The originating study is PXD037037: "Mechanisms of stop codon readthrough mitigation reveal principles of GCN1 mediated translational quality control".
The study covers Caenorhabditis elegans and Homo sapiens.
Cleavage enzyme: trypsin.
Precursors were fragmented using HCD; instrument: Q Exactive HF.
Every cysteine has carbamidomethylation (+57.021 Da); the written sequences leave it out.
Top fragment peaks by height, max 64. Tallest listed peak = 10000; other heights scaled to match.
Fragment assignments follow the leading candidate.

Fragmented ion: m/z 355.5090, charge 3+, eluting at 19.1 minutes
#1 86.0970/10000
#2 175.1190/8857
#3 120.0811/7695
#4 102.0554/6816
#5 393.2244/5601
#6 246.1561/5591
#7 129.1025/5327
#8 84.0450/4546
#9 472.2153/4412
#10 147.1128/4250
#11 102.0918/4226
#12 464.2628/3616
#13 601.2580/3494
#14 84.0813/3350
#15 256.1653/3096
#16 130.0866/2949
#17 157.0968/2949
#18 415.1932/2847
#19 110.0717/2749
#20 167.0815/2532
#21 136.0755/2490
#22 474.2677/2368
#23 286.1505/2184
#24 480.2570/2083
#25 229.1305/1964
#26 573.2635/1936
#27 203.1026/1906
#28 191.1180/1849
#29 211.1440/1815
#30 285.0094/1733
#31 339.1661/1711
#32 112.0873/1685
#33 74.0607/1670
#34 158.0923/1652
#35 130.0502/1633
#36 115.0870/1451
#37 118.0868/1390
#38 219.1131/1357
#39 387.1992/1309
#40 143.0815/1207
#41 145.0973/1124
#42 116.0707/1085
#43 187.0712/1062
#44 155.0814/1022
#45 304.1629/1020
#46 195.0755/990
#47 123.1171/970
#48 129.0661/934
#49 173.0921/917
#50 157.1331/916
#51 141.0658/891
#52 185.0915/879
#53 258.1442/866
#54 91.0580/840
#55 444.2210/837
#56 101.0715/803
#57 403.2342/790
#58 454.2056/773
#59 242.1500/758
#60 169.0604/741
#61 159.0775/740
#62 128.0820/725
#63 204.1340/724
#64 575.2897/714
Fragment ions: 175.1190 is y1 +R; 246.1561 is y2 +A; 393.2244 is y3 +F; 464.2628 is y4 +A; 286.1505 is b2 +RE; 415.1932 is b3 +E; 472.2153 is b4 +G; 601.2580 is b5 +E; 158.0923 is y1-NH3; 229.1305 is y2-NH3; 575.2897 is y5-H2O; 454.2056 is b4-H2O; 387.1992 is a3; 444.2210 is a4; 573.2635 is a5; 84.0450 is immonium E-H2O; 102.0554 is immonium E; 112.0873 is immonium R-NH3; 120.0811 is immonium F
Peptide call: REEGEAFAR - high
Chemical formula: C44H69N15O16; Theoretical neutral mass: 1063.5047 Da; Backbone bonds with an ion: 7 of 8